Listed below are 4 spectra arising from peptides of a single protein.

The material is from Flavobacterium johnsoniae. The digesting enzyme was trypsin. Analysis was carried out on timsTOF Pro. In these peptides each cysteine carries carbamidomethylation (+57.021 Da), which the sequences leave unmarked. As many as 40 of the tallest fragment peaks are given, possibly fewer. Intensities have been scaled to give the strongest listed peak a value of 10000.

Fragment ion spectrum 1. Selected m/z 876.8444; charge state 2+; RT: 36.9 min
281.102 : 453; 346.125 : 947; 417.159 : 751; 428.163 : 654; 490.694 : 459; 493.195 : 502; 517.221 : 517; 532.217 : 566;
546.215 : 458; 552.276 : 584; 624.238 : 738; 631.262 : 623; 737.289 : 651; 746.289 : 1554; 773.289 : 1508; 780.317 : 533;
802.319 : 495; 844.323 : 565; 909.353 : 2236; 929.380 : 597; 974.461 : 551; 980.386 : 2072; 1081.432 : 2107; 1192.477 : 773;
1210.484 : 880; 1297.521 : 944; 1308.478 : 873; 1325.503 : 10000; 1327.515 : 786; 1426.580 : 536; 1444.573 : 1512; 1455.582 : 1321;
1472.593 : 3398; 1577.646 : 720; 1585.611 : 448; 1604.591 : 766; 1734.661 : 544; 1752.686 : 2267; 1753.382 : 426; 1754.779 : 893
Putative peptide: CRAENDYATEDFMM
ID confidence: near certain, 99%
Annotated peaks:
281.102 : 453 y2+; 346.125 : 947 int(TED); 417.159 : 751 int(ATED); 428.163 : 654 y3+; 490.694 : 459 b8++; 493.195 : 502 int(TEDF); 517.221 : 517 b4+; 532.217 : 566 b9-H2O++;
546.215 : 458 ?; 552.276 : 584 ?; 624.238 : 738 ?; 631.262 : 623 b5+; 737.289 : 651 ?; 746.289 : 1554 b6+; 773.289 : 1508 y6+; 780.317 : 533 ?;
802.319 : 495 b13++; 844.323 : 565 y7+; 909.353 : 2236 b7+; 929.380 : 597 ?; 974.461 : 551 ?; 980.386 : 2072 b8+; 1081.432 : 2107 b9+; 1192.477 : 773 b10-H2O+;
1210.484 : 880 b10+; 1297.521 : 944 a11+; 1308.478 : 873 b11-NH3+; 1325.503 : 10000 b11+; 1327.515 : 786 ?; 1426.580 : 536 ?; 1444.573 : 1512 a12+; 1455.582 : 1321 ?;
1472.593 : 3398 b12+; 1577.646 : 720 ?; 1585.611 : 448 b13-H2O+; 1604.591 : 766 ?; 1734.661 : 544 ?; 1752.686 : 2267 ?; 1753.382 : 426 ?; 1754.779 : 893 ?

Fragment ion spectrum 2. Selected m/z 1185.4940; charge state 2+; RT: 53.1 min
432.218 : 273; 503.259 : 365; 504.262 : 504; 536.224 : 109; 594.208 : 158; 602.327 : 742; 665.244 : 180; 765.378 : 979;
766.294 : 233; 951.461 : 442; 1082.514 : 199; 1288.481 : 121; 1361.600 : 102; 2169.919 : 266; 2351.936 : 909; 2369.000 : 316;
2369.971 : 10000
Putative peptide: AEN(deam)DYATEDFMMWYVAEQR
ID confidence: very likely, 95%
Annotated peaks:
432.218 : 273 y3+; 503.259 : 365 y4+; 504.262 : 504 ?; 536.224 : 109 ?; 594.208 : 158 b5+; 602.327 : 742 y5+; 665.244 : 180 b6+; 765.378 : 979 ?;
766.294 : 233 b7+; 951.461 : 442 y7+; 1082.514 : 199 y8+; 1288.481 : 121 b11+; 1361.600 : 102 ?; 2169.919 : 266 y17+; 2351.936 : 909 ?; 2369.000 : 316 ?;
2369.971 : 10000 parent+

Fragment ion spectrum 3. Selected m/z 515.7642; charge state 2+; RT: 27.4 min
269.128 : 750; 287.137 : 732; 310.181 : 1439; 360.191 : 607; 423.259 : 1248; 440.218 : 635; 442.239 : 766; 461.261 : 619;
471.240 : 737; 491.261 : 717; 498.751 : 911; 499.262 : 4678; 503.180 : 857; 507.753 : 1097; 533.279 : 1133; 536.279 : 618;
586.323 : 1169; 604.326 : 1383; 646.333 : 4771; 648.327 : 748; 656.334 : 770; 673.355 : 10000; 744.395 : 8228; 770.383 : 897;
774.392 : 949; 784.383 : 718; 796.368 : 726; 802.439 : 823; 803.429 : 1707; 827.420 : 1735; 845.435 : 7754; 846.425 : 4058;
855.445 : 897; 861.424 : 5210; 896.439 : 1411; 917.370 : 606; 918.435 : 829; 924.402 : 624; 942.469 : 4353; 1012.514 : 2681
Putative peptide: ANTASYLYK
ID confidence: near certain, 99%
Annotated peaks:
269.128 : 750 b3-H2O+; 287.137 : 732 b3+; 310.181 : 1439 y2+; 360.191 : 607 ?; 423.259 : 1248 y3+; 440.218 : 635 int(YLY); 442.239 : 766 ?; 461.261 : 619 ?;
471.240 : 737 y8-H2O++; 491.261 : 717 ?; 498.751 : 911 ?; 499.262 : 4678 ?; 503.180 : 857 ?; 507.753 : 1097 ?; 533.279 : 1133 ?; 536.279 : 618 ?;
586.323 : 1169 y4+; 604.326 : 1383 ?; 646.333 : 4771 ?; 648.327 : 748 ?; 656.334 : 770 y5-NH3+; 673.355 : 10000 y5+; 744.395 : 8228 y6+; 770.383 : 897 ?;
774.392 : 949 ?; 784.383 : 718 ?; 796.368 : 726 ?; 802.439 : 823 ?; 803.429 : 1707 ?; 827.420 : 1735 y7-H2O+; 845.435 : 7754 y7+; 846.425 : 4058 ?;
855.445 : 897 ?; 861.424 : 5210 ?; 896.439 : 1411 ?; 917.370 : 606 ?; 918.435 : 829 ?; 924.402 : 624 ?; 942.469 : 4353 y8-NH3+; 1012.514 : 2681 ?

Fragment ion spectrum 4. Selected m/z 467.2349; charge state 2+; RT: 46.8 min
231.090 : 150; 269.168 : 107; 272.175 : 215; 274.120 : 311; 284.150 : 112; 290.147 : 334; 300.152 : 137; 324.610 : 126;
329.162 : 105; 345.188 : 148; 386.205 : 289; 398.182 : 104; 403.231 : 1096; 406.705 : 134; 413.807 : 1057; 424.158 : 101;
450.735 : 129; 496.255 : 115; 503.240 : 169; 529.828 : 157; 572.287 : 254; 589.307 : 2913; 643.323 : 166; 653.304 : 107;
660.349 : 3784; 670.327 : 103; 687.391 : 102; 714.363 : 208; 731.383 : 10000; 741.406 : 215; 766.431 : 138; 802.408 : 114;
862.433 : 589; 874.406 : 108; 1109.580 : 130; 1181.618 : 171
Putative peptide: AMAAWLDR
ID confidence: near certain, 99%
Annotated peaks:
231.090 : 150 ?; 269.168 : 107 ?; 272.175 : 215 ?; 274.120 : 311 b3+; 284.150 : 112 ?; 290.147 : 334 y2+; 300.152 : 137 ?; 324.610 : 126 ?;
329.162 : 105 int(AAW); 345.188 : 148 ?; 386.205 : 289 y3-NH3+; 398.182 : 104 ?; 403.231 : 1096 y3+; 406.705 : 134 ?; 413.807 : 1057 ?; 424.158 : 101 ?;
450.735 : 129 ?; 496.255 : 115 ?; 503.240 : 169 ?; 529.828 : 157 ?; 572.287 : 254 y4-NH3+; 589.307 : 2913 y4+; 643.323 : 166 y5-NH3+; 653.304 : 107 ?;
660.349 : 3784 y5+; 670.327 : 103 ?; 687.391 : 102 ?; 714.363 : 208 y6-NH3+; 731.383 : 10000 y6+; 741.406 : 215 ?; 766.431 : 138 ?; 802.408 : 114 ?;
862.433 : 589 y7+; 874.406 : 108 ?; 1109.580 : 130 ?; 1181.618 : 171 ?

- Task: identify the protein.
  Ferritin (SAMN05444388_109126, A0A1M5S586).

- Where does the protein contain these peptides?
  AMAAWLDR (35-42), ANTASYLYK (46-54), CRAENDYATEDFMM (117-130), AENDYATEDFMMWYVAEQR (119-137).

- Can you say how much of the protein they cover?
  Coverage 22% (38/172 residues).